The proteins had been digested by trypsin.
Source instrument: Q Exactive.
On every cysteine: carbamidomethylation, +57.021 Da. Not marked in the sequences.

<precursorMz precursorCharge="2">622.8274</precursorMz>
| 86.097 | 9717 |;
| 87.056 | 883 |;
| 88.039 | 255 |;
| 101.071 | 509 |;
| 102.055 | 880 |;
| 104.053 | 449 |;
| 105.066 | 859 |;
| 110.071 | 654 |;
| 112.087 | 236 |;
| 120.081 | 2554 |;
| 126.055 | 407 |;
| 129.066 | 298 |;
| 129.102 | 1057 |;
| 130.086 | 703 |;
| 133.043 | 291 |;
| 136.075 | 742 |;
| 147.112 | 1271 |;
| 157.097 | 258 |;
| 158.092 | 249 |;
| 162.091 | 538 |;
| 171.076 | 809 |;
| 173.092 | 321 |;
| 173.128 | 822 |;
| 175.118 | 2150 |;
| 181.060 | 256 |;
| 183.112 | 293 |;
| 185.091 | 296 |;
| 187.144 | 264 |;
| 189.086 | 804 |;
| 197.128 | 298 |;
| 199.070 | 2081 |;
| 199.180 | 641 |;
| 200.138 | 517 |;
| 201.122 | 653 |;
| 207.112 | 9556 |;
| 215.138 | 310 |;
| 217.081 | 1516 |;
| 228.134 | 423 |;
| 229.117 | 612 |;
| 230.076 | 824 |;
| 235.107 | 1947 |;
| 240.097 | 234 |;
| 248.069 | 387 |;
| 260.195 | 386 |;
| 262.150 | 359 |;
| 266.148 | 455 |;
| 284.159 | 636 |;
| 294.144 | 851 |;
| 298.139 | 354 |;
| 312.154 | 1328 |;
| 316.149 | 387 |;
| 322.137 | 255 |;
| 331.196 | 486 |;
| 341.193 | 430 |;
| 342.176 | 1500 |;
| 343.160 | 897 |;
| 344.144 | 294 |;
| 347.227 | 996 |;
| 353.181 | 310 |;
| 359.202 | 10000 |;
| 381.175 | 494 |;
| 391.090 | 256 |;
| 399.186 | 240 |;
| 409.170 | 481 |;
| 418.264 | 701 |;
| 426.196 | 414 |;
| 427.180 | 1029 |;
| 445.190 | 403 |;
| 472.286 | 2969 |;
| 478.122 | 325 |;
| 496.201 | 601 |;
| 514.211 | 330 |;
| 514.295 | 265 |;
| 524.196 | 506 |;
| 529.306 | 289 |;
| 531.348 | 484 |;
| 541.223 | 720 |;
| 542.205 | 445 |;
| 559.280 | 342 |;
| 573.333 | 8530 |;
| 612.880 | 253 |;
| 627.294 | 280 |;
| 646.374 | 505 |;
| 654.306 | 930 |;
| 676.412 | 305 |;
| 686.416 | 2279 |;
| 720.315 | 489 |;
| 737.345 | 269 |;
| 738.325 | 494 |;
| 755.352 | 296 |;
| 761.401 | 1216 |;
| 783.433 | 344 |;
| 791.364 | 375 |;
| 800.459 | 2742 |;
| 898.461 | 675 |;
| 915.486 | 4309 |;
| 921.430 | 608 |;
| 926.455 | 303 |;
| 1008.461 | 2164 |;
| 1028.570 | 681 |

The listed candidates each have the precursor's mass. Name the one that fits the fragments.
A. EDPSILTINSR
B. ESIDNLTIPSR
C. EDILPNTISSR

Answer B: ESIDNLTIPSR. Matched b and y ions: 2 for A, 11 for B and 2 for C.

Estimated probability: 99%
Annotation: immonium L/I = 86.097, immonium N = 87.056, immonium D = 88.039, a_1 = 102.055, immonium R-NH3 = 112.087, PS-CO internal = 157.097, y_1-NH3 = 158.092, SI-CO internal = 173.128, y_1 = 175.118, SI-H2O internal = 183.112, PS internal = 185.091, LT-CO internal = 187.144, a_2 = 189.086, LT-H2O internal = 197.128, b_2-H2O = 199.070, NL-CO internal = 200.138, SI internal = 201.122, LT internal = 215.138, b_2 = 217.081, NL internal = 228.134, ID internal = 229.117, DN internal = 230.076, y_2 = 262.150, SID-H2O internal = 298.139, b_3-H2O = 312.154, SID internal = 316.149, y_3-H2O = 341.193, y_3-NH3 = 342.176, IDN internal = 343.160, y_3 = 359.202, b_4-H2O = 427.180, b_4 = 445.190, y_4 = 472.286, b_5-H2O = 541.223, b_5-NH3 = 542.205, y_5 = 573.333, b_6-H2O = 654.306, y_6 = 686.416, b_7-H2O = 755.352, y_7-NH3 = 783.433, y_7 = 800.459, y_8-NH3 = 898.461, y_8 = 915.486, y_9 = 1028.570
Another precursor seems to contribute: SFSCDDLASLK, charge 2, m/z 621.79; its peaks: y_1 = 147.112, b_2 = 235.107, y_2 = 260.195, b_3 = 322.137, y_3 = 347.227, y_4 = 418.264, y_5 = 531.348, y_6 = 646.374, y_7 = 761.401, y_8 = 921.430, y_9 = 1008.461